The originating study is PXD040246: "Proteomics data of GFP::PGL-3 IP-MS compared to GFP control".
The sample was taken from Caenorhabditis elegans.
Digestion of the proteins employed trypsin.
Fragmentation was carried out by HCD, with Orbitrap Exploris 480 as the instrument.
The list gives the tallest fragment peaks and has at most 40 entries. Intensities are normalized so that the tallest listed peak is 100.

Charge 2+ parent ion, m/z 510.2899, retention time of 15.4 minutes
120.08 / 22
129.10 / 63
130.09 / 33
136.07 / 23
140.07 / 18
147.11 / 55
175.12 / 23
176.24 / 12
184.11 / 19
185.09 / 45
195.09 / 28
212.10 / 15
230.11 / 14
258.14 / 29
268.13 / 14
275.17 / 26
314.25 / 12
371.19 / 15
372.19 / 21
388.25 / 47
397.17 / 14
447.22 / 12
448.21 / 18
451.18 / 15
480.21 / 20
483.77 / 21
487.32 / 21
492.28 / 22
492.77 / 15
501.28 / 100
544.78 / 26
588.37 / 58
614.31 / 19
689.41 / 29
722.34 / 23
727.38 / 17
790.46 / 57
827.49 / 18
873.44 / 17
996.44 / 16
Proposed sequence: QTTTTVLQK - 99%
Formula: C43H78N12O16; Share of listed intensity explained: 54%; Observed mass: 1018.565 Da
Fragment ions: 129.10 y1-H2O | 130.09 y1-NH3 | 147.11 y1 | 212.10 b2-H2O | 230.11 b2 | 258.14 y2-NH3 | 275.17 y2 | 388.25 y3 | 487.32 y4 | 501.28 p-H2O(2+) | 588.37 y5 | 614.31 b6-H2O | 689.41 y6 | 727.38 b7-H2O | 790.46 y7